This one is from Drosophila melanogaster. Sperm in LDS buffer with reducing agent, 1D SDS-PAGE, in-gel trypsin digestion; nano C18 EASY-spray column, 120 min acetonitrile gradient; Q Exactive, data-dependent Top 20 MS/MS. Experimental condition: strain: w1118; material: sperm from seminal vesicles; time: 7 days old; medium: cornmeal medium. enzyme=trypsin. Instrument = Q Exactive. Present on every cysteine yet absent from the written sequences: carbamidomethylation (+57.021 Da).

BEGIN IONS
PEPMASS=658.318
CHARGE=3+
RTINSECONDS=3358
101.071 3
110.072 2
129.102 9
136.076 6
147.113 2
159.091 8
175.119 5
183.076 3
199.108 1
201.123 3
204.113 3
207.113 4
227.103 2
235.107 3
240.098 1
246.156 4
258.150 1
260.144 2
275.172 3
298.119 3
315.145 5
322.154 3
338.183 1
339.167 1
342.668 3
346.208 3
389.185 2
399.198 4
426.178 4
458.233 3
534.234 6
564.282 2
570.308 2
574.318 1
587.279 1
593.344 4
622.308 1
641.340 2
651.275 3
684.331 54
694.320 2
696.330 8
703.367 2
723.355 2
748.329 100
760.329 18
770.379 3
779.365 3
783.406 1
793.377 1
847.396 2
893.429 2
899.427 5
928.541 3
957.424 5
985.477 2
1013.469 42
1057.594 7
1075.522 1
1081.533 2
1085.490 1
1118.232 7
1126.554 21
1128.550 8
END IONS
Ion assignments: 748.329 -> y6, 684.331 -> y6-CH4SO, 1013.469 -> b9, 1126.554 -> b10, 136.076 -> Y immonium, 899.427 -> b8, 175.119 -> y1, 246.156 -> y2, 207.113 -> a2, 235.107 -> b2, 770.379 -> b7, 458.233 -> y4-CH4SO, 651.275 -> y5, 985.477 -> a9, 227.103 -> int PE, 570.308 -> b5, 110.072 -> H immonium, 847.396 -> y7, 641.340 -> b6, 587.279 -> y5-CH4SO, 199.108 -> int PE-CO
Peptide candidates:
- AYVVHAEENLVPEM[Oxidation]EAR | high
Modified residues: oxidation on M14
Formula: C85H133N23O29S
Theoretical neutral mass: 1971.9360 Da
Matched intensity: 63%
Protein: Dynein axonemal heavy chain 7 (Dhc36C, A0A6H2EJG3)
Protein positions: 601-617
Species: Drosophila melanogaster
Precursor neutral mass: 1971.932 Da
Probably co-isolated: EVQSM[Oxidation]TNFWR [z=2] - 622.308 -> y4, 723.355 -> y5, 957.424 -> y7, 1085.490 -> y8